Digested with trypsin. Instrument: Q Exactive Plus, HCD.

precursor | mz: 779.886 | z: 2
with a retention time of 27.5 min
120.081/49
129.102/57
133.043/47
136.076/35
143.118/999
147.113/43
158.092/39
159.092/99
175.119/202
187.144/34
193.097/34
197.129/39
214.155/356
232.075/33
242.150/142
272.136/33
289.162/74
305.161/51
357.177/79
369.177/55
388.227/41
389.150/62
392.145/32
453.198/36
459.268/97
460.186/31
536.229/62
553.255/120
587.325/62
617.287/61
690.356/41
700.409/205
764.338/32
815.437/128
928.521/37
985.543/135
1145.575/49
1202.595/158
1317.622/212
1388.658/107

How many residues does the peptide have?
The peptide has 14 residues.

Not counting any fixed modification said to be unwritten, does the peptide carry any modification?
Yes, the peptide has carbamidomethylation on the N-terminus and carbamidomethylation on C5.

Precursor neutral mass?
With 1.00728 as the proton mass, (m/z − 1.00728) × 2 = 1557.757 Da.

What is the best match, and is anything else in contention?
(cam)-IADGC(cam)GLDLQAVNR (85%)

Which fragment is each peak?
143.12 (a1) | 214.16 (a2) | 1317.62 (y12) | 700.41 (y6) | 175.12 (y1) | 1202.60 (y11) | 242.15 (b2) | 985.54 (y9) | 815.44 (y7) | 1388.66 (y13) | 459.27 (y4) | 357.18 (b3) | 289.16 (y2) | 587.33 (y5) | 1145.58 (y10) | 133.04 (Imm-C(cam)) | 388.23 (y3) | 158.09 (y1-NH3) | 928.52 (y8) | 272.14 (y2-NH3)

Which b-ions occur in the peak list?
b2 and b3.

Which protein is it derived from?
Signal recognition particle protein (ffh, A0A177MMG9, Methylomonas methanica), residues 402 to 415; it is shared, with other genes numbering 1.

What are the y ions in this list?
y1, y2, y3, y4, y5, y6, y7, y8, y9, y10, y11, y12 and y13.